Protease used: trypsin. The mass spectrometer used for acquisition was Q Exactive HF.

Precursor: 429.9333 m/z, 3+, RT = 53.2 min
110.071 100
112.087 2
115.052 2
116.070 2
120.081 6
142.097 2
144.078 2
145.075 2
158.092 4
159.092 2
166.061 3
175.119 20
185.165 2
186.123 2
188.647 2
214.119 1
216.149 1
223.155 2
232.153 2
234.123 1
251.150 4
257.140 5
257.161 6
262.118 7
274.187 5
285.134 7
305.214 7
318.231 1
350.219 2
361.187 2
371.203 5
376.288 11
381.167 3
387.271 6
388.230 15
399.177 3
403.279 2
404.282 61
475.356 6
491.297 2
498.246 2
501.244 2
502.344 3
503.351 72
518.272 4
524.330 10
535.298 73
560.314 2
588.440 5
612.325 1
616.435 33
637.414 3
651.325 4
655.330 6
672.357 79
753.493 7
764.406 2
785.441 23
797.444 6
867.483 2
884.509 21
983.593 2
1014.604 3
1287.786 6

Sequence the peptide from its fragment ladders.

The precursor's neutral mass is 1286.778 Da, given m/z 429.9333 and charge 3+.

y ladder, read from the C-terminal end, beginning with water plus a proton (19.018):
y1 175.119: +156.101 = R
y2 274.187: +99.068 = V
y3 388.230: +114.043 = N
y4 535.298: +147.068 = F
y5 672.357: +137.059 = H
y6 785.441: +113.084 = L/I
y7 884.509: +99.068 = V
From the last y ion up to MH+: 403.28 = V with the terminal +304.21

b series | from N-terminus | start H+ (1.007):
b1 404.282: +403.275 = V with the terminal +304.21
b2 503.351: +99.069 = V
b3 616.435: +113.084 = L/I
b4 753.493: +137.058 = H
b6 1014.604: +261.111 = perhaps F + N (order unknown)
Gap between the last b ion and the whole peptide (MH+, less water): 255.17 = perhaps R + V (order unknown)

The spectrum matches (+304.21)-VVIHFNVR, whose calculated mass is 1286.778 Da. These steps cannot tell L from I.

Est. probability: 0.99
Identified fragments:
immonium H	110.071
immonium R-NH3	112.087
immonium F	120.081
y1-NH3+	158.092
y1+	175.119
internal-NV-CO	186.123
internal-NV	214.119
internal-IH-CO	223.155
internal-FN-CO	234.123
internal-IH	251.150
internal-HF-CO	257.140
y2-NH3+	257.161
internal-FN	262.118
y2+	274.187
internal-HF	285.134
cleaved tag	305.214
internal-VIH	350.219
internal-FNV	361.187
y3-NH3+	371.203
a1+	376.288
y3+	388.230
internal-HFN	399.177
b1+	404.282
a2+	475.356
internal-HFNV	498.246
b2+	503.351
y4-NH3+	518.272
y4+	535.298
a3+	588.440
b3+	616.435
y5-NH3+	655.330
y5+	672.357
b4+	753.493
y6+	785.441
y7-NH3+	867.483
y7+	884.509
b6+	1014.604
precursor+	1287.786
Likely interfering peptide: (+304.21)-WC(+57.02)LHIVR [z=3] - y3+ 387.271, y4+ 524.330, y5+ 637.414, b2+ 651.325, b3+ 764.406, y6+ 797.444